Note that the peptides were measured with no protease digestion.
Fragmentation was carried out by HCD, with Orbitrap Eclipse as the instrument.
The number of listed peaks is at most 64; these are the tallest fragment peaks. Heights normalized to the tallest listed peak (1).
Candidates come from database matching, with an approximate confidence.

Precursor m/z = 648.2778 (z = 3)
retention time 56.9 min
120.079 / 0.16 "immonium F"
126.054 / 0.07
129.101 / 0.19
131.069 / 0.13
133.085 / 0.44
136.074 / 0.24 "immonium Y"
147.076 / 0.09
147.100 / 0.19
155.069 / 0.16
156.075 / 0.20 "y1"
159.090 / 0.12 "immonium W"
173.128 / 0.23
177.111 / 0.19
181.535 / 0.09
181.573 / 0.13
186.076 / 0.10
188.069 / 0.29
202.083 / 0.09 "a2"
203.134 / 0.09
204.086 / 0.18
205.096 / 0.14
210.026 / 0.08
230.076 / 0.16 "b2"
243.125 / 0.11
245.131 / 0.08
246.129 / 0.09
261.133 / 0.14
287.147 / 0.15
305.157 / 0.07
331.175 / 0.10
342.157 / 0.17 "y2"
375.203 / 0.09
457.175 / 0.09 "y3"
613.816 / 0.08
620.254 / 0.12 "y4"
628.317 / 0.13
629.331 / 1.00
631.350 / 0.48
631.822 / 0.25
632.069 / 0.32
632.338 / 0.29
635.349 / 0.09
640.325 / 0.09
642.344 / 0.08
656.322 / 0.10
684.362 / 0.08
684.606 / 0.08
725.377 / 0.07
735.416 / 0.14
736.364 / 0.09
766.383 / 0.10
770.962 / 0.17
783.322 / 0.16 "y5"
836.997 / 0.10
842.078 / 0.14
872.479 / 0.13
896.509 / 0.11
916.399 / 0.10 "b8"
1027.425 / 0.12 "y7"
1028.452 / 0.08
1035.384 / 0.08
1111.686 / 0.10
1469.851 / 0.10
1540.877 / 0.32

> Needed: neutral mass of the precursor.
Neutral mass = 3 × (m/z − 1.00728) = 1941.812 Da.

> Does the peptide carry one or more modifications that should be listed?
None to report.

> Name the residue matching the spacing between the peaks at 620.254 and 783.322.
A gap of 163.068 fits tyrosine (Y), residue mass 163.063.

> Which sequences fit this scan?
NDLEDKNSPFYYDWH (99%)

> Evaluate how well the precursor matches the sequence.
From the calculated m/z, 648.2796, an error of -2.8 ppm follows.

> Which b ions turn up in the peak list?
b2 and b8.

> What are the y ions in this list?
y1, y2, y3, y4, y5 and y7.

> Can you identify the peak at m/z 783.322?
Ion y5 is the peak at m/z 783.322: the last 5 residues (YYDWH), charge 1+.